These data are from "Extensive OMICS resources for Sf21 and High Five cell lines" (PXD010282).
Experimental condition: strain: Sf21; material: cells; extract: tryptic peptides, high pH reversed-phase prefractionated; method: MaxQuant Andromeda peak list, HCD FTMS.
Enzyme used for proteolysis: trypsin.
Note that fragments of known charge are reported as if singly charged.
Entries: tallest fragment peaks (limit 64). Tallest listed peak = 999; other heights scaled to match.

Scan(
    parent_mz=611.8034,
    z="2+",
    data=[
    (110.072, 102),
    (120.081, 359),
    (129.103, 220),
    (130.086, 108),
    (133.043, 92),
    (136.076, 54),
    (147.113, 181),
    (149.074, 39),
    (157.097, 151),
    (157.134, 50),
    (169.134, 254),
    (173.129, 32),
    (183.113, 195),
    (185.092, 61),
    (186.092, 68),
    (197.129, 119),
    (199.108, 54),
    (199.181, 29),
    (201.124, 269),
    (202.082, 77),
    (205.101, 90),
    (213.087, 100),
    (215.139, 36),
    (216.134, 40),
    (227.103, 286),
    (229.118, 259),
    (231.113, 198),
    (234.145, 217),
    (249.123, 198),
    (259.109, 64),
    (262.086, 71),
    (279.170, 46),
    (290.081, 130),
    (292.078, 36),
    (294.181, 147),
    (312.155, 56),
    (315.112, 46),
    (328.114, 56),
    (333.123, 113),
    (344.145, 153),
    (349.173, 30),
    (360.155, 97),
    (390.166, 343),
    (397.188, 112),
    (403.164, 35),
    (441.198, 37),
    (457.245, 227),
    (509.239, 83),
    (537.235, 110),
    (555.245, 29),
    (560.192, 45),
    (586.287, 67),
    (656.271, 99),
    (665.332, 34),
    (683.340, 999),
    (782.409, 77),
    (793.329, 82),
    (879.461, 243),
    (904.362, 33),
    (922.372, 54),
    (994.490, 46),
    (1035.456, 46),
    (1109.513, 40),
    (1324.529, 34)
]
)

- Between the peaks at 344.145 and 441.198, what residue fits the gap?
  gap=97.053; residue=proline (P); residue mass=97.053

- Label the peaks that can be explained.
  147.113 = y1+ +K | 294.181 = y2+ +F | 457.245 = y3+ +Y | 586.287 = y4+ +E | 683.340 = y5+ +P | 782.409 = y6+ +V | 879.461 = y7+ +P | 994.490 = y8+ +D | 1109.513 = y9+ +D | 229.118 = b2+ +LD | 344.145 = b3+ +D | 441.198 = b4+ +P | 129.103 = y1-H2O+ | 130.086 = y1-NH3+ | 665.332 = y5-H2O+ | 201.124 = a2+ | 169.134 = internal PV-CO | 185.092 = internal DP-CO | 197.129 = internal PV | 199.108 = internal PE-CO | 213.087 = internal DP | 227.103 = internal PE | 312.155 = internal DPV | 328.114 = internal DDP | 390.166 = internal PEY | 537.235 = internal PEYF | 120.081 = immonium F | 136.076 = immonium Y

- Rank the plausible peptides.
  LDDPVPEYFK, 0.99

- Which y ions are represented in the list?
  y1, y2, y3, y4, y5, y6, y7, y8 and y9.